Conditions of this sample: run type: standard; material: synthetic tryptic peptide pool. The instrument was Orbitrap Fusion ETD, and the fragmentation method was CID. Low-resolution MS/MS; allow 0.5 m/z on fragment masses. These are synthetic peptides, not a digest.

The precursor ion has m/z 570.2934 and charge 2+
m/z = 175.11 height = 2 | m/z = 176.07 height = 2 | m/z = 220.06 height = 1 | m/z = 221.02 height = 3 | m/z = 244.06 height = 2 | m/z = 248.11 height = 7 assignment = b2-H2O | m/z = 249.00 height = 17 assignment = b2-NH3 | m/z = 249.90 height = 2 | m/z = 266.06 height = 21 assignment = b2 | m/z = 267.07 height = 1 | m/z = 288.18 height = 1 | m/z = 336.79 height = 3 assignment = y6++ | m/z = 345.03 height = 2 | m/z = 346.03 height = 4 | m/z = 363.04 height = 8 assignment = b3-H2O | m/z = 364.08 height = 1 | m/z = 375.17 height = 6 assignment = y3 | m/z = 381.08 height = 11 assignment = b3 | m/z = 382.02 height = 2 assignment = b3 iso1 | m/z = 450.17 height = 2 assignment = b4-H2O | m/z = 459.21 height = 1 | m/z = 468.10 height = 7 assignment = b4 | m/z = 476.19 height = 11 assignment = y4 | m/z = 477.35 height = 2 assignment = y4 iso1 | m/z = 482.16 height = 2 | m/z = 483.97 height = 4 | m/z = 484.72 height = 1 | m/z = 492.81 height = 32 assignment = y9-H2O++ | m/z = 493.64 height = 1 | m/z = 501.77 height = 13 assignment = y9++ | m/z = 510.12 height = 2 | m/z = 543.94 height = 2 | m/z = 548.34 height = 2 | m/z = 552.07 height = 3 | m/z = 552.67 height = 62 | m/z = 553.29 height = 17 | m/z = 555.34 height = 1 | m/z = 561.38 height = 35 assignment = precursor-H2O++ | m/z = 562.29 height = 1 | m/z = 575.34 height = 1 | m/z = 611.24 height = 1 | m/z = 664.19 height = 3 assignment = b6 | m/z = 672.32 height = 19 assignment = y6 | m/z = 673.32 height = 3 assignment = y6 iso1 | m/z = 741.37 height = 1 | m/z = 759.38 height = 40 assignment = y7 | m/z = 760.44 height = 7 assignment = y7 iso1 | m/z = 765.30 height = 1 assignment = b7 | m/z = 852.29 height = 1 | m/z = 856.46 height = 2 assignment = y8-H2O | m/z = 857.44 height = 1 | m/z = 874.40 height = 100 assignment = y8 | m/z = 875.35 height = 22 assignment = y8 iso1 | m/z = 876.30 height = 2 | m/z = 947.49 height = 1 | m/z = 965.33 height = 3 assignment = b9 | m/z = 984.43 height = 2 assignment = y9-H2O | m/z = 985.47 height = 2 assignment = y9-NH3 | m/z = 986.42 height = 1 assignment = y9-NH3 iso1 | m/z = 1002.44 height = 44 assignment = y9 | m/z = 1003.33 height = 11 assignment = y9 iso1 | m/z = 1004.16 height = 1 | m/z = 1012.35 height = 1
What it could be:
1. HQDSPVTSLR - very strong
Mods: none | Theoretical neutral mass: 1138.5731 Da | Backbone bonds with an ion: 7 of 9 | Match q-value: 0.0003 | Order not shown by the fragments: P5-V6, S8-L9